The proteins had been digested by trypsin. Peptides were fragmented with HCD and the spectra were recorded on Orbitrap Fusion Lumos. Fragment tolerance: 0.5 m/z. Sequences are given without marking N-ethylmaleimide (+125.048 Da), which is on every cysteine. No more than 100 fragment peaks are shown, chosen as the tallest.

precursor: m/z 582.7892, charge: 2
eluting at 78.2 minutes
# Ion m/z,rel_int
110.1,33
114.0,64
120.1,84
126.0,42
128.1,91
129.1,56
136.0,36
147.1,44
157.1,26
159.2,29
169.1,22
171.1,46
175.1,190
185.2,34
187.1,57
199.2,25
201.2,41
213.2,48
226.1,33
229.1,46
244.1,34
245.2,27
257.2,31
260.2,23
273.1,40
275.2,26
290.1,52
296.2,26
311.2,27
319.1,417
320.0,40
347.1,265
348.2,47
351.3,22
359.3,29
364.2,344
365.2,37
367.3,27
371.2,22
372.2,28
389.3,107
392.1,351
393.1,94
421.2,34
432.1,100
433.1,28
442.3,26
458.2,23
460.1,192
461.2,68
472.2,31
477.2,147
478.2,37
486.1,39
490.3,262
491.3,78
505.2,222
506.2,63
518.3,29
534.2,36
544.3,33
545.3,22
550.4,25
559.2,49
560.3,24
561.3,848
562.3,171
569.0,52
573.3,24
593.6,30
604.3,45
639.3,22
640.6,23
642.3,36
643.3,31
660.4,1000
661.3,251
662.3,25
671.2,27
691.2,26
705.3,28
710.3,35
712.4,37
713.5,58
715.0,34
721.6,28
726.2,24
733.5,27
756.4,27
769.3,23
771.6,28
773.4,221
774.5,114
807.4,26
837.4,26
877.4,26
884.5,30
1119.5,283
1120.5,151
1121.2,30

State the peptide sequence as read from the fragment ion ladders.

The precursor at m/z 582.7892, charge 2+, has a neutral mass of 1163.564 Da.

For the y series, read from the C-terminus and start from water plus a proton (19.018):
y1 175.1: +156.1 = R
y2 290.1: +115.0 = D
y3 389.3: +99.2 = V
y4 490.3: +101.0 = T
y5 561.3: +71.0 = A
y6 660.4: +99.1 = V
y7 773.4: +113.0 = L/I
What is left from the last y ion to MH+: 391.2 = a gap consistent with C(+125.05) + Y

b series, N-terminal residue first, counted from a proton (1.007):
b2 392.1: +391.1 = a gap consistent with C(+125.05) + Y
b3 505.2: +113.1 = L/I
b4 604.3: +99.1 = V

The steps fix <gap 391.1>LVATVDR, where a mass stands for residues that they leave open. Read L as L or I.

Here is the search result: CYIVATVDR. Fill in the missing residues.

Gap 391.1 -> C[Nethylmaleimide]Y (391.120)
The peptide's calculated mass is 1163.564 Da.

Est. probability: 99%
Labelled peaks: imm Y = 136.0 | y1 = 175.1 | y2-NH3 = 273.1 | y2 = 290.1 | a2 = 364.2 | y3-H2O = 371.2 | y3-NH3 = 372.2 | y3 = 389.3 | b2 = 392.1 | b2 isotope = 393.1 | y4-H2O = 472.2 | a3 = 477.2 | y4 = 490.3 | y4 isotope = 491.3 | b3 = 505.2 | b3 isotope = 506.2 | y5 = 561.3 | y5 isotope = 562.3 | b4 = 604.3 | y6-H2O = 642.3 | y6 = 660.4 | y6 isotope = 661.3 | y7 = 773.4 | y7 isotope = 774.5